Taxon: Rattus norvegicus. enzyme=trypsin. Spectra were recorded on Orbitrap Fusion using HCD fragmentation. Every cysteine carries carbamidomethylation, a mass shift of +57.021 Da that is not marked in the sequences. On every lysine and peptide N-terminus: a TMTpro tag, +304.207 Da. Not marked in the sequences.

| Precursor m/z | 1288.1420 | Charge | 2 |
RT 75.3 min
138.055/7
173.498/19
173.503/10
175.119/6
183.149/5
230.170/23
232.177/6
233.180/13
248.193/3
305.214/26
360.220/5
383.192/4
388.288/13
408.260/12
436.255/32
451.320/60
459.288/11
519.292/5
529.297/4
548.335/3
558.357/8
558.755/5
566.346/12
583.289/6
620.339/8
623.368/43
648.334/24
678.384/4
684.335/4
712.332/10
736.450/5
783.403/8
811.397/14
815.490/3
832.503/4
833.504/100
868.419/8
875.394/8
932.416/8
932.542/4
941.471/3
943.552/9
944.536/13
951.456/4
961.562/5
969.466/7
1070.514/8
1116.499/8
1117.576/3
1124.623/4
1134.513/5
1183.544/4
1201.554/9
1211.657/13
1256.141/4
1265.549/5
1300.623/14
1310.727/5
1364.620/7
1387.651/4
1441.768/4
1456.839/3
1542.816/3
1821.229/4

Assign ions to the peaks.
y1 451.320
y2 566.346
y3 623.368
y4 736.450
y5 833.504
y6 961.562
y7 1124.623
y8 1211.657
y9 1310.727
y10 1441.768
y11 1542.816
y16++ 1070.514
b1 436.255
b2 583.289
b3 712.332
b4 875.394
b5 932.416
b7 1134.513
b8 1265.549
b9 1364.620
y2-H2O 548.335
y5-H2O 815.490
y6-H2O 943.552
y6-NH3 944.536
b2-CH4SO 519.292
b3-CH4SO 648.334
b4-CH4SO 811.397
b5-CH4SO 868.419
b6-CH4SO 969.466
b7-H2O 1116.499
b8-CH4SO 1201.554
b9-CH4SO 1300.623
b10-CH4SO 1387.651
a1 408.260
a3 684.335
precursor-CH4SO++ 1256.141
PLGD internal 383.192
tag ion 305.214

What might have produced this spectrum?
* MM[Oxidation]EYGTTMVSYQPLGDK, probability 0.98

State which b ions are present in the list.
b1, b2, b3, b4, b5, b7, b8 and b9.

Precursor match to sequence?
Calc. m/z 1288.1405, error +1.1 ppm.